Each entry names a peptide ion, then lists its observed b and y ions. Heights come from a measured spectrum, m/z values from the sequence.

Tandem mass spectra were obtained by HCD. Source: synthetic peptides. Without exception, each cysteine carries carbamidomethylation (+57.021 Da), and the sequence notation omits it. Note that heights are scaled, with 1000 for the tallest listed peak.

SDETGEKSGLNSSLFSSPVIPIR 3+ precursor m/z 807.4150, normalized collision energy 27
694.461;1000 y6 / 868.525;699 y8 / 1015.594;567 y9 / 385.256;470 y3 / 781.493;382 y7 / 347.734;220 y6(2+)
1405.644;98 b14 / 498.340;95 y4 / 703.326;72 b14(2+) / 332.109;71 b3 / 646.784;70 b13(2+) / 1004.453;68 b10
1292.560;67 b13 / 391.250;65 y7(2+) / 1128.678;63 y10 / 203.066;59 b2 / 597.408;59 y5 / 619.221;58 b6
433.157;58 b4 / 603.268;56 b12(2+) / 559.752;52 b11(2+) / 776.860;51 b15(2+) / 175.119;47 y1 / 820.376;42 b16(2+)
1118.496;38 b11 / 1205.528;34 b12 / 994.544;31 y19(2+) / 1215.710;31 y11 / 863.892;25 b17(2+) / 1726.777;24 b17
508.300;17 y9(2+) / 834.348;17 b8 / 1302.742;16 y12 / 1045.068;15 y20(2+) / 1552.713;14 b15 / 891.369;12 b9
1639.745;12 b16 / 1109.589;10 y21(2+) / 901.512;10 y17(2+)

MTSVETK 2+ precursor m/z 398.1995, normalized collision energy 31
664.351;1000 y6 / 248.160;716 y2 / 563.304;645 y5 / 147.113;360 y1 / 377.203;167 y3 / 233.095;163 b2
476.271;160 y4

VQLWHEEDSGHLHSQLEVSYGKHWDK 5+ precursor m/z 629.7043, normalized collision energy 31
228.134;1000 b2 / 873.405;542 y22(3+) / 770.394;541 y6 / 147.113;467 y1 / 585.278;448 y4 / 1020.490;420 y8
745.375;393 y12(2+) / 703.348;388 y18(3+) / 828.382;369 b14(2+) / 510.749;356 y8(2+) / 560.283;333 y9(2+) / 788.891;324 y13(2+)
933.458;293 y7 / 857.421;290 y14(2+) / 448.219;231 y3 / 262.140;219 y2 / 935.432;206 y23(3+) / 827.719;203 y21(3+)
681.346;201 y11(2+) / 527.298;201 b4 / 467.233;192 y7(2+) / 784.705;169 y20(3+) / 1119.558;160 y9 / 713.373;155 y5
793.399;152 b6 / 595.276;130 b15(3+) / 571.950;118 y14(3+) / 385.701;109 y6(2+)

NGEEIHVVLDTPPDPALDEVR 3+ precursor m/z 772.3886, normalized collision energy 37
799.431;1000 y7 / 554.785;287 y10(2+) / 1011.511;276 y9 / 779.368;241 b7 / 680.300;232 b6 / 274.187;186 y2
878.437;144 b8 / 403.230;139 y3 / 400.219;117 y7(2+) / 175.119;97 y1 / 1108.563;91 y10 / 702.378;88 y6
631.341;85 y5 / 914.458;75 y8 / 430.157;70 b4 / 1106.548;61 b10 / 518.257;58 y4 / 172.072;52 b2
301.114;47 b3 / 991.521;47 b9 / 506.259;39 y9(2+) / 543.241;24 b5 / 1207.595;17 b11 / 457.733;15 y8(2+)
390.188;14 b7(2+) / 1324.638;11 y12 / 1209.611;9 y11

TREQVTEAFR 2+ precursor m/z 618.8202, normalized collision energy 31
393.224;1000 y3 / 844.416;946 b7 / 175.119;910 y1 / 979.484;890 y8 / 915.453;644 b8 / 623.315;604 y5
1062.521;513 b9 / 850.442;422 y7 / 722.383;407 y6 / 258.156;238 b2 / 614.326;205 b5 / 387.199;192 b3
568.296;164 y9(2+) / 522.267;160 y4 / 715.373;138 b6 / 515.257;121 b4 / 322.187;91 y2 / 422.712;71 b7(2+)
458.230;70 b8(2+) / 358.190;31 b6(2+)

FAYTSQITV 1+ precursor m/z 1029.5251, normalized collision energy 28
698.314;1000 b6 / 811.398;836 b7 / 483.224;624 b4 / 382.176;496 b3 / 219.113;241 b2 / 570.256;239 b5
912.446;176 b8 / 460.277;170 y4 / 219.134;112 y2 / 332.218;77 y3 / 118.086;7 y1